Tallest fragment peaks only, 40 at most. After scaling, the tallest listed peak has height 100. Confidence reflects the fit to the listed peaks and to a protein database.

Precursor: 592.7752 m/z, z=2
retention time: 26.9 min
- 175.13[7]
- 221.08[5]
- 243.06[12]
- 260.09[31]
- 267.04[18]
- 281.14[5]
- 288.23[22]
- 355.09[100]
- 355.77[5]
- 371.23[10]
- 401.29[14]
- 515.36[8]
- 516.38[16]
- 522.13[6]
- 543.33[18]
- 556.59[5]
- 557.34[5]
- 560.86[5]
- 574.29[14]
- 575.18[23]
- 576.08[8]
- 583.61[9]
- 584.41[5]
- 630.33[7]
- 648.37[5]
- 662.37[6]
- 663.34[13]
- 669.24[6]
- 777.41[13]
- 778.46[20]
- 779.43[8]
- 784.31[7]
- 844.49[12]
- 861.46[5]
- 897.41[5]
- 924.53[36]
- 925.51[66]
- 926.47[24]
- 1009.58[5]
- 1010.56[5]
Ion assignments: y1 (175.13) | b2-NH3 (243.06) | b2 (260.09) | y2 (288.23) | y3 (401.29) | y4 (516.38) | b4 (522.13) | y8^2+ (543.33) | prec-H2O^2+ (583.61) | y5 (663.34) | b5 (669.24) | y6 (778.46) | y6 13C (779.43) | b6 (784.31) | b7 (897.41) | y7 (925.51) | y7 13C (926.47) | b8 (1010.56)
Peptide candidates:
- VC(+57.02)M(+15.99)DFN(+0.98)IIR | 99%
Modifications: carbamidomethylation on C2, oxidation on M3 and deamidation on N6; Elemental formula: C50H81N13O16S2; Monoisotopic mass: 1183.5366 Da; Observed mass: 1183.536 Da

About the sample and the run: This one is from Homo sapiens. Experimental condition: strain: HEK293T; material: cells (anti-Flag affinity purification eluate); treatment: bait: Flag-tagged IARS1 construct; extract: anti-Flag immunoprecipitation, in-gel trypsin digest. The protease here was trypsin. These spectra were measured on Orbitrap Fusion Lumos. The fragment scans are low resolution (about ±0.5 m/z).